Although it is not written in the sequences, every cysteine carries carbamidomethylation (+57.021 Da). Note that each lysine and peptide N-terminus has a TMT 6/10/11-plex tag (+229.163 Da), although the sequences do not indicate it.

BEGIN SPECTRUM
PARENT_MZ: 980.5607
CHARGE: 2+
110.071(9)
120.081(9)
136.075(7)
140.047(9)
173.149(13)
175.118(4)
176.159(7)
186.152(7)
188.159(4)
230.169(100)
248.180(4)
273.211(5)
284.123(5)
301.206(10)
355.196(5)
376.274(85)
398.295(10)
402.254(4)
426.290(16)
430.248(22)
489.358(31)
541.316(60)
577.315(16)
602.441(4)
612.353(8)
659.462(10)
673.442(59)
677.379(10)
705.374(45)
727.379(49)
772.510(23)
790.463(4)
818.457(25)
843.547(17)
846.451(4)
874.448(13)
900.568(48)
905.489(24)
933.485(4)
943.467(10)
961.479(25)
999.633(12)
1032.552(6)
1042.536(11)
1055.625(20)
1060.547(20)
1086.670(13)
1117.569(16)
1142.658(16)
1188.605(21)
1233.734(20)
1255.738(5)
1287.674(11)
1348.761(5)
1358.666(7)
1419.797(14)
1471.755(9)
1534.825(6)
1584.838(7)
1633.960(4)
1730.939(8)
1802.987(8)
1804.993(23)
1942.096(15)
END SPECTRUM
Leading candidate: AEFQISPADVPSLK
Probability correct: 70%
Alternatives: AEFQISPDAVPSLK, 25%
Precursor neutral mass: 1959.107 Da
Labelled peaks (best match): imm. F 120.081; whole tag 230.169; a1 273.211; internal PAD 284.123; b1 301.206; y1 376.274; a2 402.254; b2 430.248; y2 489.358; b3 577.315; y4 673.442; a4 677.379; b4 705.374; y5 772.510; a5 790.463; b5 818.457; b6 905.489; y8 1055.625; y9 1142.658; b9 1188.605; y10 1255.738; b10 1287.674; b12 1471.755; b13 1584.838

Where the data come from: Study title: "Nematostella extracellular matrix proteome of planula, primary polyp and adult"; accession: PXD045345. Organism of origin: Nematostella vectensis. Sample details: material: decellularized mesoglea (extracellular matrix). Peptides were generated by digestion with trypsin. MS instrument: Q Exactive.